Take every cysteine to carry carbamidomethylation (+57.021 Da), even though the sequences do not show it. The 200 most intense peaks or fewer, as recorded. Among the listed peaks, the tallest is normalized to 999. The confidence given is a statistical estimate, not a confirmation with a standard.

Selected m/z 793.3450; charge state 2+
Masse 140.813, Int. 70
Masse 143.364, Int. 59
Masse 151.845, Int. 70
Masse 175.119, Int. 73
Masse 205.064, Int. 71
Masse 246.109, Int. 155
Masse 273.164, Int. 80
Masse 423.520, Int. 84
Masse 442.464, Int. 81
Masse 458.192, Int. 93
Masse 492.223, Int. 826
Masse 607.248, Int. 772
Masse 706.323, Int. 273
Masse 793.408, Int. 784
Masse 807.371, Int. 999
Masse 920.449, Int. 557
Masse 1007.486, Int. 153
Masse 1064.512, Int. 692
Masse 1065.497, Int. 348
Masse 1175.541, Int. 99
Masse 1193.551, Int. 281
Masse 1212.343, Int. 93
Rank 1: TSGM[Oxidation]EGSITVN[Deamidated]GMER
Probability correct: 0.99
Close rivals: none
Mods: oxidation on M4 and deamidation on N11
Chemical formula: C61H104N18O27S2
Calculated mass: 1584.6760 Da
Error: -0.3 ppm
Observed mass: 1584.675 Da
Stretches of unproven order: T1-G3, G12-E14
Fragment matches: y7 (807.371), y4 (492.223), y5 (607.248), y10 (1064.512), y8 (920.449), y11 (1193.551), y6 (706.323), b3 (246.109), y9 (1007.486), y11-H2O (1175.541), b5-CH4SO (458.192), y1 (175.119), GM[Oxidation] internal (205.064)

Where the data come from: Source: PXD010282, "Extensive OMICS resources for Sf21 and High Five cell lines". Organisms in this study: Spodoptera frugiperda and Trichoplusia ni. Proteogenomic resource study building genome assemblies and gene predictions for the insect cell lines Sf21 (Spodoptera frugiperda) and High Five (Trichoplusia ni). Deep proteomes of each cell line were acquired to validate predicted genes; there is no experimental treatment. Conditions of this sample: strain: High Five; material: cells; extract: tryptic peptides, high pH reversed-phase prefractionated; method: MaxQuant Andromeda peak list, HCD FTMS. Cleaved with trypsin. The software merged each recognised isotope cluster into one peak at charge 1.